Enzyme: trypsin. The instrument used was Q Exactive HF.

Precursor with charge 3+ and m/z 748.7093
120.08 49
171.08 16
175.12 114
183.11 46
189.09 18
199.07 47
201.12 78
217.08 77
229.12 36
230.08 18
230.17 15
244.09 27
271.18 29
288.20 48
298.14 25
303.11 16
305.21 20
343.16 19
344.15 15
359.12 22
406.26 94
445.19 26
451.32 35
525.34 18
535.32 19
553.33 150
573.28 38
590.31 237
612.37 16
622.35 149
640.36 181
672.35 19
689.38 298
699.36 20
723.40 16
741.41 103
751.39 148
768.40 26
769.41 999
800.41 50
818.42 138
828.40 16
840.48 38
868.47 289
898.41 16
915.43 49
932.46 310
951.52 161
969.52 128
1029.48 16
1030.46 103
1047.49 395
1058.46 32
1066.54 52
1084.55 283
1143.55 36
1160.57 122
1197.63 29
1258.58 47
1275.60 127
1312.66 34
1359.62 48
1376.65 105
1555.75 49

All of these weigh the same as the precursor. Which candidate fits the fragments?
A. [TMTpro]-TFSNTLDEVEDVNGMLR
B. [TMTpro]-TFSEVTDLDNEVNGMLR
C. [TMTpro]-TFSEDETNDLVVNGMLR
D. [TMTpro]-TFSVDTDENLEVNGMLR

Pick B, [TMTpro]-TFSEVTDLDNEVNGMLR.

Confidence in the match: confident, 99%
Marked peaks:
  175.12 y1
  288.20 y2
  590.31 y5
  689.38 y6
  818.42 y7
  932.46 y8
  1047.49 y9
  1160.57 y10
  1275.60 y11
  1376.65 y12
  406.26 b1
  553.33 b2
  640.36 b3
  769.41 b4
  868.47 b5
  969.52 b6
  1084.55 b7
  1197.63 b8
  1312.66 b9
  1555.75 b11
  271.18 y2-NH3
  573.28 y5-NH3
  672.35 y6-NH3
  800.41 y7-H2O
  915.43 y8-NH3
  1029.48 y9-H2O
  1030.46 y9-NH3
  1143.55 y10-NH3
  1258.58 y11-NH3
  1359.62 y12-NH3
  535.32 b2-H2O
  622.35 b3-H2O
  751.39 b4-H2O
  951.52 b6-H2O
  1066.54 b7-H2O
  525.34 a2
  612.37 a3
  741.41 a4
  840.48 a5
  183.11 internal-VT-H2O
  189.09 internal-SE-CO
  199.07 internal-SE-H2O
  201.12 internal-VT
  217.08 internal-SE
  229.12 internal-EV
  230.08 internal-DN
  244.09 internal-NE
  303.11 internal-NGM
  343.16 internal-LDN
  344.15 internal-DLD
  359.12 internal-DNE
  445.19 internal-EVTD
  120.08 Imm-F
  305.21 tag ion